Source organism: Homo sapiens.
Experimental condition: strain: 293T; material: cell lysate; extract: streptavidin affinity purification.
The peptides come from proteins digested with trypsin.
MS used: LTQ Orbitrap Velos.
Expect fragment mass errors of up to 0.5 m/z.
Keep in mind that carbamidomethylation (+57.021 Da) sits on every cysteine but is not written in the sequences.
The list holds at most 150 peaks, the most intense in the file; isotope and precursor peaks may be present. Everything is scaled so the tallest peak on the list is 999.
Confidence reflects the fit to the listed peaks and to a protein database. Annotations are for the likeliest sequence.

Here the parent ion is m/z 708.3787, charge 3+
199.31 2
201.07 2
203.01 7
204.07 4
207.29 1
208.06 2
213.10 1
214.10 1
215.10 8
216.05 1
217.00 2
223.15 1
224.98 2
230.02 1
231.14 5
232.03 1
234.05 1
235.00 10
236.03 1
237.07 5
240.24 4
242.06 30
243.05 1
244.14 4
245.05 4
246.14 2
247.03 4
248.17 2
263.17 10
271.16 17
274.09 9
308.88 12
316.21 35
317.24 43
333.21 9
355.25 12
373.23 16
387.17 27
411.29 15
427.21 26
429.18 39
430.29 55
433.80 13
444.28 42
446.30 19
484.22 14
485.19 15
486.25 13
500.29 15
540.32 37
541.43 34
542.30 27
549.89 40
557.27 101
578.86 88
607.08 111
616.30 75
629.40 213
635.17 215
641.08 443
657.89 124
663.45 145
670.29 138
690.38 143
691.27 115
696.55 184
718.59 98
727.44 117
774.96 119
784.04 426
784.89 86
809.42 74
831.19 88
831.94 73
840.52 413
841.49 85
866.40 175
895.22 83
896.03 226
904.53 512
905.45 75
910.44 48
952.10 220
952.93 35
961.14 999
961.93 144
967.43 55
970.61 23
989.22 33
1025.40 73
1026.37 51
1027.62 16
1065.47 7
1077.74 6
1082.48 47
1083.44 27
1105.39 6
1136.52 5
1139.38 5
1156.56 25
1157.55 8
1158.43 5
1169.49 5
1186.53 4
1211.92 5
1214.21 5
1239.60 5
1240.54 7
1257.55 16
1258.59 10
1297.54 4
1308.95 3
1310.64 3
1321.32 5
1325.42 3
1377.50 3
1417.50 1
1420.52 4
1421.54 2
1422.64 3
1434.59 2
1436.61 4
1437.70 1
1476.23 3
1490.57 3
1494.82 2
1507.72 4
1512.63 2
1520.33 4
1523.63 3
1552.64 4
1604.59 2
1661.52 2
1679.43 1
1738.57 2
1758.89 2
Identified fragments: nothing assigned
Proposed sequence: not identified
Measured neutral mass: 2122.114 Da